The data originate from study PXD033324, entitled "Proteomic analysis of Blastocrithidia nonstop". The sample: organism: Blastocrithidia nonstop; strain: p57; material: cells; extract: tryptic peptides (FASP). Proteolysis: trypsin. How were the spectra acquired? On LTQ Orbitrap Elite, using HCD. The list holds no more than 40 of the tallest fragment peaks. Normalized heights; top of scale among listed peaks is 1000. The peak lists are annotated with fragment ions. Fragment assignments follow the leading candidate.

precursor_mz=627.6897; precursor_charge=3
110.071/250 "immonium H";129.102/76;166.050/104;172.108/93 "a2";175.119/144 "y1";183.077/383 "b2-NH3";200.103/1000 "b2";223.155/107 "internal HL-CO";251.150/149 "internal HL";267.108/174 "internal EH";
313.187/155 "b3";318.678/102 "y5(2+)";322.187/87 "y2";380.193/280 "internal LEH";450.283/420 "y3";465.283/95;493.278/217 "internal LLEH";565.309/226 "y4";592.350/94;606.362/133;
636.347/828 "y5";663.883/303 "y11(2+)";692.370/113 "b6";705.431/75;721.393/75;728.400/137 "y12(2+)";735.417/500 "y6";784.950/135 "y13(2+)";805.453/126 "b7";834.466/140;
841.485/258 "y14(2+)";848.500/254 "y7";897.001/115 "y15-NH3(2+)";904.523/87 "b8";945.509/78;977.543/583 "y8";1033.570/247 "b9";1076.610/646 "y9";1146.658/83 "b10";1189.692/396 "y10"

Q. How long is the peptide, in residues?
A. 16 amino acid residues.

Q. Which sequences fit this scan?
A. AQLLEHLVELVADKFR, probability 99%

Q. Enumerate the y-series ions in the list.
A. y1, y2, y3, y4, y5, y6, y7, y8, y9, y10, y11, y12, y13 and y14.

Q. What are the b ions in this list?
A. b2, b3, b6, b7, b8, b9 and b10.

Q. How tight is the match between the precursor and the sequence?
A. Compared with the calculated m/z (627.6913), the error amounts to -2.5 ppm.